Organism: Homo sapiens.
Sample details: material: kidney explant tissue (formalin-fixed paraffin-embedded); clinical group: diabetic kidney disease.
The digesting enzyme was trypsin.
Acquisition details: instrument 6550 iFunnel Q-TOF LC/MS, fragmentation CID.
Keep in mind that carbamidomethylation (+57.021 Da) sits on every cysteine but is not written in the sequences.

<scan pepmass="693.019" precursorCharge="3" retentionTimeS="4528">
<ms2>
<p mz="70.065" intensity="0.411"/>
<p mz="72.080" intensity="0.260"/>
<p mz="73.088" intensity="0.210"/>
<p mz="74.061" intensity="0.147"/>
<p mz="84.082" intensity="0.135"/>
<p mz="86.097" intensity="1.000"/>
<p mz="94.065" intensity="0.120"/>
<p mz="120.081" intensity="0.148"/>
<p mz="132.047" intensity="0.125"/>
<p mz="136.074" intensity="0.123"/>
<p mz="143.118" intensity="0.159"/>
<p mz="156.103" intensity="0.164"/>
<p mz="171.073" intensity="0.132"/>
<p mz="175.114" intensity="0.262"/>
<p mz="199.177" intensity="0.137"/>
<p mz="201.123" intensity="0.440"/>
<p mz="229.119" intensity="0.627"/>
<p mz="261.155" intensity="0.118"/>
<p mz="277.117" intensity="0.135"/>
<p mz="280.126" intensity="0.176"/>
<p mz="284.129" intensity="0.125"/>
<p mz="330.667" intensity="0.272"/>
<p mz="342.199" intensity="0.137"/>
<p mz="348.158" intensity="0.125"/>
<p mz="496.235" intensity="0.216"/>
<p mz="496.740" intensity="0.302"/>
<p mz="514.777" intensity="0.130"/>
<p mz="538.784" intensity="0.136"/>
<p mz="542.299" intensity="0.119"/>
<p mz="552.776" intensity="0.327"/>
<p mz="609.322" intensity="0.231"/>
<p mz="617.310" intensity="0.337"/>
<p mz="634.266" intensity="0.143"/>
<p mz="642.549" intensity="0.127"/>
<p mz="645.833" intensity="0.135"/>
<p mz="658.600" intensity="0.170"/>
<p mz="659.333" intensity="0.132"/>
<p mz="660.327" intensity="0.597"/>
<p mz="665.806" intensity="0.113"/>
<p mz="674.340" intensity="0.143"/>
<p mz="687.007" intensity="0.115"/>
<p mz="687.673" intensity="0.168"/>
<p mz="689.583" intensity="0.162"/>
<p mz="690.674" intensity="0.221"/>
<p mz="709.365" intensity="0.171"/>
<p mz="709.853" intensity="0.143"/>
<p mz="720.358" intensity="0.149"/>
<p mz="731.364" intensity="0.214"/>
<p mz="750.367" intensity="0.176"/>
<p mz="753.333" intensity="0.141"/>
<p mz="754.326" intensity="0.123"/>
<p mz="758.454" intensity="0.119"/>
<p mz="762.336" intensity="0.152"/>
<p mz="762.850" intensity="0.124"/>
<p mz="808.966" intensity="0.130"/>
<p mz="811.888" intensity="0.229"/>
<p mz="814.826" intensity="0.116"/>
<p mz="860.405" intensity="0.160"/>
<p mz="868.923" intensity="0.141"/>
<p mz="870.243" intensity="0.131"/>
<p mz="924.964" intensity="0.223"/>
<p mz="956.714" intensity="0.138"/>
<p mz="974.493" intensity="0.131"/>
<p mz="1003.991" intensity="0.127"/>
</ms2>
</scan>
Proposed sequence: DILIVVGNEIIEAPMAWR + a calcium ion in place of two protons (+37.947 Da) (site open)
Conf.: tentative
Interpreted peaks: imm(L/I) 86.097; b2 229.119; y5 660.327; a2 201.123; imm(P) 70.065; y5(2+) 330.667; imm(V) 72.080; y14(2+) 811.888; y16(2+) 924.964; y6 731.364; y7 860.405; b3 342.199; prec-H2O(3+) 687.007